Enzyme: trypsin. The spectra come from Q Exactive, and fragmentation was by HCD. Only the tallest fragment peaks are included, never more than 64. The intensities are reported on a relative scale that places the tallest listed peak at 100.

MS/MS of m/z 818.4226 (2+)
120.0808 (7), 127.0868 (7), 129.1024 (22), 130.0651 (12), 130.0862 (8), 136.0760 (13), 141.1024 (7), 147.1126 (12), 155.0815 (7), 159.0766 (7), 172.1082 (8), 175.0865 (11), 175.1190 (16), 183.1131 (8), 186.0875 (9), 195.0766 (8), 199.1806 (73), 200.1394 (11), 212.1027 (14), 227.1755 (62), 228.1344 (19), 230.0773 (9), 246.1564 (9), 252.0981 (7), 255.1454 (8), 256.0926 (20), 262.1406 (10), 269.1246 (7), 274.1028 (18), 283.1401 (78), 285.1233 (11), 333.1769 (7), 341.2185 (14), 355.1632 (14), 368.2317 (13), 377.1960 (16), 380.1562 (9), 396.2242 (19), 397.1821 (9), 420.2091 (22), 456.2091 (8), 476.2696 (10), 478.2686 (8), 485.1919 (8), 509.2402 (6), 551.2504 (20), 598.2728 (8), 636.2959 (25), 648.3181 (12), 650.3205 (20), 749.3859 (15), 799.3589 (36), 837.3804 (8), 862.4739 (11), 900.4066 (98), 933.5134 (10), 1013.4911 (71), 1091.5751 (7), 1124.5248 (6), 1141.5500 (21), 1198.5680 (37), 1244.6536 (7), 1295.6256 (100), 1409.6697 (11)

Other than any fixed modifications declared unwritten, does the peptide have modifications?
Yes. Modification(s): carbamidomethylation on C10 and oxidation on M12.

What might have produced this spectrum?
1. LLNPGQITFC[Carbamidomethyl]VM[Oxidation]AR (99%)

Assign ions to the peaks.
175.1190 (y1) | 246.1564 (y2) | 799.3589 (y6) | 900.4066 (y7) | 1013.4911 (y8) | 1141.5500 (y9) | 1198.5680 (y10) | 1295.6256 (y11) | 648.3181 (y11++) | 1409.6697 (y12) | 227.1755 (b2) | 341.2185 (b3) | 1124.5248 (y9-NH3) | 478.2686 (b5-NH3) | 199.1806 (a2) | 127.0868 (internal-PG-CO) | 155.0815 (internal-PG) | 186.0875 (internal-GQ) | 200.1394 (internal-LN-CO) | 212.1027 (internal-NP) | 228.1344 (internal-LN) | 269.1246 (internal-NPG) | 283.1401 (internal-PGQ) | 396.2242 (internal-PGQI) | 397.1821 (internal-NPGQ) | 120.0808 (immonium F)

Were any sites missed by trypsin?
Zero missed sites.

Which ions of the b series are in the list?
b2 and b3.

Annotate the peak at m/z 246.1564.
m/z 246.1564, ion y2, the last 2 residues (AR), charge 1+.

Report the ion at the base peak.
Assignment for m/z 1295.6256: y11, i.e. the last 11 residues (PGQITFCVMAR), charge 1+.